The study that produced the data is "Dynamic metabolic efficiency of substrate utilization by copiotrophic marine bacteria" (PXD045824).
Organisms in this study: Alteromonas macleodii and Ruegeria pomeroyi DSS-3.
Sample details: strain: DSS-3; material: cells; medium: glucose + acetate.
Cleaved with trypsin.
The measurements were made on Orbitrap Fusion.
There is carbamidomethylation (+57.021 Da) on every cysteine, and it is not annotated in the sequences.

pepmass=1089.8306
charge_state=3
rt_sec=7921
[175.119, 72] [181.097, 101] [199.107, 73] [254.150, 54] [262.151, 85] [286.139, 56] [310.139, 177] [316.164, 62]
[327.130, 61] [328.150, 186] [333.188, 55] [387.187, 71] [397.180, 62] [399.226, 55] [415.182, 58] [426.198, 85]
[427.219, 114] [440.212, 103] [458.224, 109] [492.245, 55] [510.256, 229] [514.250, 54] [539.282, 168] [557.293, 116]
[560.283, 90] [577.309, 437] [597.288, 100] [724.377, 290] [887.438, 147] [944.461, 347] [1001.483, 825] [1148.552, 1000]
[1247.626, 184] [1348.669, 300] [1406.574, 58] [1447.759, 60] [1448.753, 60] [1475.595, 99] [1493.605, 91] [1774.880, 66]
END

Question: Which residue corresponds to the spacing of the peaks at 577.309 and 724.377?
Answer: Gap 147.068: phenylalanine (F), residue mass 147.068.

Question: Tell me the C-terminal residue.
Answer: The residue is arginine (R).

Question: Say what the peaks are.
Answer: y10 at 1148.55, y9 at 1001.48, y5 at 577.31, y8 at 944.46, y12 at 1348.67, y6 at 724.38, int. PTE at 328.15, y11 at 1247.63, int. PTE-H2O at 310.14, b6-H2O at 539.28, y7 at 887.44, b6 at 557.29, int. PTEV at 427.22, b5 at 458.22, b5-H2O at 440.21, int. PT-H2O at 181.10, b15-H2O at 1475.60, b15 at 1493.61, y5-NH3 at 560.28, y2 at 262.15, int. PT at 199.11, y1 at 175.12, b4 at 387.19, y16 at 1774.88, y3-NH3 at 316.16, b14 at 1406.57, int. SPTE at 415.18, int. DAV at 286.14, y9-H2O²⁺ at 492.25, y3 at 333.19, int. IDAV at 399.23, b3-H2O at 254.15

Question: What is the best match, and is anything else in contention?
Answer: GTIDAVQSDDDSMASPTEVTVFGGYFPFASR
Estimated confidence: near certain
Alternatives: none in contention

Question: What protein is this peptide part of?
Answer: Bacterial extracellular solute-binding protein, family 7 (SPO2606, Q5LQ89, Ruegeria pomeroyi), residues 85 to 115.

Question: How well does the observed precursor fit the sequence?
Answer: From the calculated m/z, 1089.8311, an error of -0.4 ppm follows.